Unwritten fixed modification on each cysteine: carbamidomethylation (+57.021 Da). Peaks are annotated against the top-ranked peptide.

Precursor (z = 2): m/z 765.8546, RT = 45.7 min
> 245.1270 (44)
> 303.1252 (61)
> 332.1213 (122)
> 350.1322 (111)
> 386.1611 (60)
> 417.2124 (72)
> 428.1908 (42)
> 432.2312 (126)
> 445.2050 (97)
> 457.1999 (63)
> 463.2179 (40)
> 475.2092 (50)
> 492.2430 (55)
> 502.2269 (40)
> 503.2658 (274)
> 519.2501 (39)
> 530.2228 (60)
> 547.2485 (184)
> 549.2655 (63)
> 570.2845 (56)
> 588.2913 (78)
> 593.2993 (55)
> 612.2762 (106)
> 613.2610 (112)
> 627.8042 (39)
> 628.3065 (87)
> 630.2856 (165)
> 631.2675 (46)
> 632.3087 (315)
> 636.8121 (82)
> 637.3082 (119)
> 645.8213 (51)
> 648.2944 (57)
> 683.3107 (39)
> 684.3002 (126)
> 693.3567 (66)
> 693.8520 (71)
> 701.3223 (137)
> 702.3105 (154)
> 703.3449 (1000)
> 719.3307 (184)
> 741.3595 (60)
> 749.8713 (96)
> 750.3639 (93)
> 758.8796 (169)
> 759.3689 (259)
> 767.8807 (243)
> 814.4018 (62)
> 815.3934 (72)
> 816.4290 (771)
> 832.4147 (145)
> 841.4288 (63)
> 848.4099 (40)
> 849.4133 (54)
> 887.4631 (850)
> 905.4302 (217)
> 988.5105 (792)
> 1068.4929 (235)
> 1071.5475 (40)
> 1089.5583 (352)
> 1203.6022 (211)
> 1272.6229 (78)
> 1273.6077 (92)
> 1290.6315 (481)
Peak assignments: [(492.24, "y4"), (549.27, "y5 +G"), (848.41, "y8 +GEL"), (905.43, "y9 +G"), (1068.49, "y10 +Y"), (350.13, "b3 +DFS"), (463.22, "b4 +I"), (841.43, "y9-CH4SO"), (332.12, "b3-H2O"), (445.21, "b4-H2O")]
Likeliest peptide: DFSIYGGELGPTM(ox)K 0.90
Chemical formula: C68H103N15O23S
Intensity explained: 10%
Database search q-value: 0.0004
Neutral mass: 1529.695 Da

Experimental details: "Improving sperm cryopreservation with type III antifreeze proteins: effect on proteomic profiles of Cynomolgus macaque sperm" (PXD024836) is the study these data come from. Sample conditions: organism: Macaca fascicularis; material: sperm. Digest: trypsin. The experiment used timsTOF Pro as its mass spectrometer.